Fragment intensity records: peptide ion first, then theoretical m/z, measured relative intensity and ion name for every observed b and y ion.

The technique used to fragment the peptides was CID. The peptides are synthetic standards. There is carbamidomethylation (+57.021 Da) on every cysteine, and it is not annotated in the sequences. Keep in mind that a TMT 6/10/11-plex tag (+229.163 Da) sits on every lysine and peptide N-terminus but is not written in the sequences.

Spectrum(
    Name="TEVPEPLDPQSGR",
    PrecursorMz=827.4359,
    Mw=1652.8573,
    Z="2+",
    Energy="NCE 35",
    Mz=[331.218, 460.260, 544.284, 559.329, 785.424, 869.448, 995.561, 1095.543, 1110.588, 1194.611, 1323.654],
    rel=[20, 160, 999, 210, 100, 70, 20, 180, 719, 40, 10],
    assignment=["b1", "b2", "y5", "b3", "b5", "y8", "b7", "y10", "b8", "y11", "y12"]
)

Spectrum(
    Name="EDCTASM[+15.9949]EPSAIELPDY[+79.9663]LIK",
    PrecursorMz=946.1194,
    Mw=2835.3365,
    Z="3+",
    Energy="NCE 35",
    Mz=[301.726, 359.213, 376.276, 474.240, 480.754, 489.360, 529.280, 602.444, 634.270, 650.344, 706.886, 735.318, 742.404, 785.920, 806.355, 834.447, 845.474, 893.387, 898.968, 960.500, 972.486, 1016.002, 1040.423, 1051.520, 1057.553, 1102.044, 1169.465, 1170.637, 1182.059, 1239.573, 1266.518, 1299.680, 1353.550, 1412.764, 1424.587, 1537.671, 1666.714, 1667.886, 1779.798],
    rel=[30, 40, 400, 70, 30, 100, 470, 60, 60, 110, 140, 100, 100, 50, 290, 470, 100, 270, 260, 70, 120, 100, 220, 70, 999, 60, 410, 320, 10, 30, 30, 100, 50, 50, 90, 70, 90, 70, 160],
    assignment=["y3++", "b1", "y1", "b2", "y5++", "y2", "y6++", "y3", "b3", "y8++", "y9++", "b4", "y10++", "y11++", "b5", "y12++", "y4", "b6", "y13++", "y5", "y14++", "y15++", "b7", "y16++", "y6", "y17++", "b8", "y7", "y18++", "y19++", "b9", "y8", "b10", "y9", "b11", "b12", "b13", "y12", "b14"]
)

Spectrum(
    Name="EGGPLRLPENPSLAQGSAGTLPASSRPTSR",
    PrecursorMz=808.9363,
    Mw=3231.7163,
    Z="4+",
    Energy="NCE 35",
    Mz=[230.629, 308.680, 357.868, 359.213, 363.199, 395.712, 410.558, 416.234, 420.250, 431.230, 460.251, 463.248, 473.256, 476.793, 479.757, 482.255, 524.941, 525.319, 536.299, 548.620, 570.308, 586.315, 586.823, 589.840, 615.333, 616.353, 646.862, 647.676, 650.852, 683.393, 685.691, 694.368, 695.388, 703.385, 722.879, 728.705, 738.904, 761.056, 786.908, 790.417, 795.446, 798.751, 822.427, 830.965, 839.494, 850.784, 861.454, 878.969, 888.479, 894.994, 920.830, 922.485, 923.505, 925.165, 939.837, 952.578, 958.506, 967.021, 971.011, 991.198, 1002.539, 1020.209, 1028.032, 1031.050, 1071.591, 1081.574, 1092.554, 1138.116, 1141.080, 1172.638, 1178.673, 1197.622, 1222.161, 1229.660, 1265.677, 1275.673, 1292.716, 1300.697, 1309.193, 1444.750, 1589.885, 1660.922],
    rel=[33, 17, 17, 166, 17, 33, 33, 100, 383, 17, 333, 50, 200, 150, 316, 67, 83, 67, 100, 33, 50, 17, 100, 500, 166, 383, 533, 549, 150, 133, 83, 216, 183, 83, 682, 67, 699, 83, 733, 133, 366, 33, 549, 350, 133, 83, 67, 133, 33, 682, 133, 133, 383, 500, 117, 133, 999, 183, 849, 67, 216, 633, 833, 166, 50, 216, 83, 233, 533, 33, 50, 250, 17, 17, 33, 50, 100, 33, 33, 17, 17, 17],
    assignment=["y4++", "y5++", "y10+++", "b1", "y3", "y7++", "y12+++", "b2", "b6++", "y8++", "y4", "y14+++", "b3", "b7++", "y9++", "y15+++", "y16+++", "b8++", "y10++", "y17+++", "b4", "y18+++", "y11++", "b9++", "y12++", "y5", "b10++", "y20+++", "y13++", "b5", "y21+++", "y14++", "b11++", "y6", "y15++", "y22+++", "b12++", "y23+++", "y16++", "y7", "b13++", "y24+++", "y17++", "b14++", "b6", "y25+++", "y8", "y18++", "y26+++", "b15++", "y27+++", "y19++", "b16++", "b26+++", "y28+++", "b7", "y9", "b17++", "y20++", "b28+++", "b18++", "b29+++", "y21++", "b19++", "y10", "b20++", "y22++", "b21++", "y23++", "y11", "b9", "y24++", "b23++", "y12", "b24++", "y25++", "b10", "y13", "b25++", "y15", "b13", "b14"]
)

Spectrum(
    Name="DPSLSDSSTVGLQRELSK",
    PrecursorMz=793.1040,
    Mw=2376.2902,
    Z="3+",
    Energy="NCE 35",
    Mz=[345.197, 376.276, 442.250, 463.308, 529.282, 551.843, 576.392, 580.353, 629.888, 642.366, 680.411, 705.434, 723.927, 729.398, 767.444, 824.957, 836.939, 844.425, 868.473, 901.460, 925.015, 931.457, 958.002, 968.531, 1001.518, 1017.057, 1018.489, 1102.678, 1159.700, 1218.605, 1275.627],
    rel=[210, 60, 10, 50, 20, 10, 50, 30, 20, 40, 30, 50, 30, 60, 579, 20, 50, 210, 80, 30, 40, 10, 20, 30, 50, 999, 170, 70, 20, 20, 10],
    assignment=["b1", "y1", "b2", "y2", "b3", "y7++", "y3", "y8++", "y9++", "b4", "y10++", "y4", "y11++", "b5", "y12++", "y13++", "b14++", "b6", "y14++", "b15++", "y15++", "b7", "b16++", "y16++", "b17++", "y17++", "b8", "y7", "y8", "b10", "b11"]
)

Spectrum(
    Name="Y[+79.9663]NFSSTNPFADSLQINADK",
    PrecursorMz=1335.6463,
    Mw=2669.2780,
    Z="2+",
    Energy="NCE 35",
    Mz=[376.276, 473.200, 491.303, 562.340, 587.243, 676.383, 734.311, 789.467, 821.343, 831.438, 881.962, 908.375, 917.525, 968.994, 1009.423, 1030.609, 1042.529, 1099.550, 1117.641, 1123.466, 1220.519, 1232.668, 1303.706, 1367.587, 1438.624, 1450.774, 1547.827, 1553.651, 1640.683, 1661.870, 1753.767, 1762.917, 1849.949, 1881.826, 1936.981, 1994.910],
    rel=[100, 50, 50, 60, 50, 220, 100, 160, 40, 10, 20, 20, 170, 10, 30, 100, 10, 130, 999, 579, 60, 260, 390, 160, 180, 40, 609, 669, 30, 140, 40, 80, 80, 110, 60, 110],
    assignment=["y1", "b1", "y2", "y3", "b2", "y4", "b3", "y5", "b4", "y13++", "y14++", "b5", "y6", "y16++", "b6", "y7", "y17++", "y18++", "y8", "b7", "b8", "y9", "y10", "b9", "b10", "y11", "y12", "b11", "b12", "y13", "b13", "y14", "y15", "b14", "y16", "b15"]
)